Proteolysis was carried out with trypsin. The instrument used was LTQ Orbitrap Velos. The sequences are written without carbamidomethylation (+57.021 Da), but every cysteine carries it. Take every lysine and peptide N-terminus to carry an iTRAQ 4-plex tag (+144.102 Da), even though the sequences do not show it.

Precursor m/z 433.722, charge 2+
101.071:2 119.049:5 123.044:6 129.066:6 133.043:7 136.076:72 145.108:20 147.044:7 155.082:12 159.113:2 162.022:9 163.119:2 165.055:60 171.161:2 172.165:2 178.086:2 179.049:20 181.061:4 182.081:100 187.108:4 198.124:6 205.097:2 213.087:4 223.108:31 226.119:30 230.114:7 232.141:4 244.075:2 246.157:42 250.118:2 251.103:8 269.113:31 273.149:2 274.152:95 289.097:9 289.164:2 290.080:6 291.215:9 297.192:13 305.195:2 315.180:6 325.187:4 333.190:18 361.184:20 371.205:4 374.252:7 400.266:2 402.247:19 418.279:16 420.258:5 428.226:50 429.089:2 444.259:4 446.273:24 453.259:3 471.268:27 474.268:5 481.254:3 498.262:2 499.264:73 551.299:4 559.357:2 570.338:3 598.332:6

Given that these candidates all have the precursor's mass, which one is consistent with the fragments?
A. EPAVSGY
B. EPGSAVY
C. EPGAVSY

C, peptide EPGAVSY. Matched b and y ions: 3 for A, 4 for B and 7 for C.

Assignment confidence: 98%
Assigned peaks:
- 101.071: internal GA-CO
- 129.066: internal GA
- 136.076: Imm-Y
- 145.108: whole tag
- 155.082: internal PG
- 159.113: internal VS-CO
- 182.081: y1
- 187.108: internal VS
- 226.119: internal PGA
- 246.157: a1
- 251.103: y2-H2O
- 269.113: y2
- 274.152: b1
- 325.187: internal PGAV
- 371.205: b2
- 428.226: b3
- 471.268: a4
- 481.254: b4-H2O
- 499.264: b4
- 570.338: a5
- 598.332: b5